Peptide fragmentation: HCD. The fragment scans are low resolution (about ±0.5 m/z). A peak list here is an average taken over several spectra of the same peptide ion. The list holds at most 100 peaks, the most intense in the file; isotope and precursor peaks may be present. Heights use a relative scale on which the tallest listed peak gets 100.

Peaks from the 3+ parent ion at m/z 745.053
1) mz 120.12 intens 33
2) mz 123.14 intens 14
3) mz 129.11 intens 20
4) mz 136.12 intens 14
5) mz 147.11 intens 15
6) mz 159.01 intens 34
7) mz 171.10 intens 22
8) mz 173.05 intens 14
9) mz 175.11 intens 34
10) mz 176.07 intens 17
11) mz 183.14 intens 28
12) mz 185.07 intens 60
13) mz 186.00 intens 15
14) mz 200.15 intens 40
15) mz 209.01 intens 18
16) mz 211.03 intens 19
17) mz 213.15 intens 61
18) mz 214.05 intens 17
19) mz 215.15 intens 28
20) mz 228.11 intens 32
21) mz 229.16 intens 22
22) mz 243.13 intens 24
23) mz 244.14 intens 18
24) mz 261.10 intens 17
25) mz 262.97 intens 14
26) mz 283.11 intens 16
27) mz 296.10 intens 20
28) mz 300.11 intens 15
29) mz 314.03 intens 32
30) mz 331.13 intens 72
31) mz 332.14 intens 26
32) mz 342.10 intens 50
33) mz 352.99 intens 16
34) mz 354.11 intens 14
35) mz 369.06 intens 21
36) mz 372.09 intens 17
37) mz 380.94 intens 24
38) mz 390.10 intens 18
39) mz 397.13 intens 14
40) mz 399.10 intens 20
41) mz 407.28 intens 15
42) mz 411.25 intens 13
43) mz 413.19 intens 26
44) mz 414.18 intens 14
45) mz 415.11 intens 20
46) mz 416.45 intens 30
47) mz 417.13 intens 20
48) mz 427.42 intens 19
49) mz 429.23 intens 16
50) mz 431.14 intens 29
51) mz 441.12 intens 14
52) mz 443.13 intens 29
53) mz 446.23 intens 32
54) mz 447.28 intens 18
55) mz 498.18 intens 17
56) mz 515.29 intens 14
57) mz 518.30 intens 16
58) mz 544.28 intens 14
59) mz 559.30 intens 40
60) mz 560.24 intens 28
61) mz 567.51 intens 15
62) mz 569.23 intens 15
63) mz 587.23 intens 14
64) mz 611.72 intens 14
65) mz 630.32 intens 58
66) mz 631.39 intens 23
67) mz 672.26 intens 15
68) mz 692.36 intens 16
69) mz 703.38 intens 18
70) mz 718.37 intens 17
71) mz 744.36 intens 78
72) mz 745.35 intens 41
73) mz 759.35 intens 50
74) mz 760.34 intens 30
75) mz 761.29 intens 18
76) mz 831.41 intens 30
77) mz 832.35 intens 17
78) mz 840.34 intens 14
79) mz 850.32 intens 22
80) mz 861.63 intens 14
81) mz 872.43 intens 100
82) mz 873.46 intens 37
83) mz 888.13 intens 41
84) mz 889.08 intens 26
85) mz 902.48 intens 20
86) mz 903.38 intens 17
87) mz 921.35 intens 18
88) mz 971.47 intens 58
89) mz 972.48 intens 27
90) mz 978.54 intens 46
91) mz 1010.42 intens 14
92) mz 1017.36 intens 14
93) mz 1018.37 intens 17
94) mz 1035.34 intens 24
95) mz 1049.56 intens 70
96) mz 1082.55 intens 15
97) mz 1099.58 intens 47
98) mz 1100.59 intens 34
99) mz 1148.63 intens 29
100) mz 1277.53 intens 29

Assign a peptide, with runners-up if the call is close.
{"QVSAEYTAANVQVLEALDGVR": "very strong, 99%"}

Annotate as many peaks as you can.
136.12 [immonium Y] | 175.11 [y1] | 200.15 [a2] | 211.03 [b2-NH3] | 228.11 [b2] | 331.13 [y3] | 429.23 [y4-NH3] | 446.23 [y4] | 498.18 [b5-NH3] | 515.29 [b5] | 518.30 [b10^2] | 559.30 [y5] | 630.32 [y6] | 631.39 [y6 iso1] | 692.36 [y13^2] | 759.35 [y7] | 760.34 [y7 iso1] | 850.32 [b8] | 872.43 [y8] | 873.46 [y8 iso1] | 921.35 [b9] | 971.47 [y9] | 972.48 [y9 iso1] | 1099.58 [y10] | 1100.59 [y10 iso1]

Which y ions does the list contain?
y1, y3, y4, y5, y6, y7, y8, y9, y10 and y13.

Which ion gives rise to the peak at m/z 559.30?
Ion y5 is the peak at m/z 559.30: the last 5 residues (LDGVR), charge 1+.

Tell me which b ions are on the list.
b2, b5, b8, b9 and b10.

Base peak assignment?
You are looking at y8 at m/z 872.43, which corresponds to the last 8 residues (LEALDGVR), charge 1+.